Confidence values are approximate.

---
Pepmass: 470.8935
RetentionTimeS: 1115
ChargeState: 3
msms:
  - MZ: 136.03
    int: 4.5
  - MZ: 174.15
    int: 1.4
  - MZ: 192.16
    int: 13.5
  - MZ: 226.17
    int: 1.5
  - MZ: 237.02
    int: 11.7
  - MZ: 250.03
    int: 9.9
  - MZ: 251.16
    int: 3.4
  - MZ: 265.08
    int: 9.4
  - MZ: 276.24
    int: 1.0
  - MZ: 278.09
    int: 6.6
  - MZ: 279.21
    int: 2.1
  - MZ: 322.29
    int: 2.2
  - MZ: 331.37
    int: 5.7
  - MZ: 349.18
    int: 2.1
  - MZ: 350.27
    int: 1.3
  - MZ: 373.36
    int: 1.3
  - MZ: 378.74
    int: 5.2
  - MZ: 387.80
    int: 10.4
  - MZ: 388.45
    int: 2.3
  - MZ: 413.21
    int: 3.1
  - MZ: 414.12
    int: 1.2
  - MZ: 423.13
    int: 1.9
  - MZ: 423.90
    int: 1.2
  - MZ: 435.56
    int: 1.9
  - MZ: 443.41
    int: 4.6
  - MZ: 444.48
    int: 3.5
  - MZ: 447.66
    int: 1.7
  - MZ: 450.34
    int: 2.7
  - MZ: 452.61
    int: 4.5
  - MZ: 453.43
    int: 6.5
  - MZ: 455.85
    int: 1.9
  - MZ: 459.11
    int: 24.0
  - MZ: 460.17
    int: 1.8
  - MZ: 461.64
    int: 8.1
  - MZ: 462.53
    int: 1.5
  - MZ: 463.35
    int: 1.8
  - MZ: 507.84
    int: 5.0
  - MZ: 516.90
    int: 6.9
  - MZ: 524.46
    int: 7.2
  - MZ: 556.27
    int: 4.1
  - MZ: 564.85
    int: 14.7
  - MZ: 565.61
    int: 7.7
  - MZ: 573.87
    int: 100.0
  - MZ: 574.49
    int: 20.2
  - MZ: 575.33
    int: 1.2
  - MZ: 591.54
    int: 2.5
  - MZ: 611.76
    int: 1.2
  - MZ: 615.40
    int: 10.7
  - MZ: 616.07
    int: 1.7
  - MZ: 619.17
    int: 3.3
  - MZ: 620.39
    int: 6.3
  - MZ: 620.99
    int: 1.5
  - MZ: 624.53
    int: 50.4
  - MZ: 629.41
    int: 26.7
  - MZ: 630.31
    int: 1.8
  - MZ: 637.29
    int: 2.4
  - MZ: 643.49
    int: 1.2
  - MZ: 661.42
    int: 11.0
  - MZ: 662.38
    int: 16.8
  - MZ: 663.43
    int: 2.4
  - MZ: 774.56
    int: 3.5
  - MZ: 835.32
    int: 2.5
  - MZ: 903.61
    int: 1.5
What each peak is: {"y5": 661.42, "y5(2+)": 331.37, "y6 +I": 774.56, "y6(2+)": 387.80, "y8(2+) +EE": 516.90, "y9(2+) +N": 573.87, "y10(2+) +T": 624.53, "b2 +YT": 265.08, "b5 +NEE": 637.29, "y9-18(2+)": 564.85, "y10-18(2+)": 615.40, "a2": 237.02}
What it could be:
1) YTNEEIHTFTR	0.99
Modified residues: none
Formula: C62H91N17O21
Theoretical neutral mass: 1409.6575 Da
Precursor mass error: +0.8 ppm
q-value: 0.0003
Measured neutral mass: 1409.659 Da
Order taken from the database: H7-R11

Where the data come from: Species listed for the study: Acetobacterium wieringae and Anaerotignum neopropionicum DSM 3847. Conditions of this sample: strain: Acetobacterium wieringae strain JM + Anaerotignum neopropionicum DSM 3847; material: cell pellet; treatment: carbon monoxide with 20 mM acetate; medium: basal medium with 1 mM formate, 0.1 g/L yeast extract, 20 mM acetate, CO/N2/CO2 (50:30:20) headspace; time: day 4; extract: SDS lysate, in-gel trypsin digest; fraction: gel slice 1. The protease used was trypsin. Measured on LTQ Orbitrap (CID). Low-resolution MS/MS; allow 0.5 m/z on fragment masses.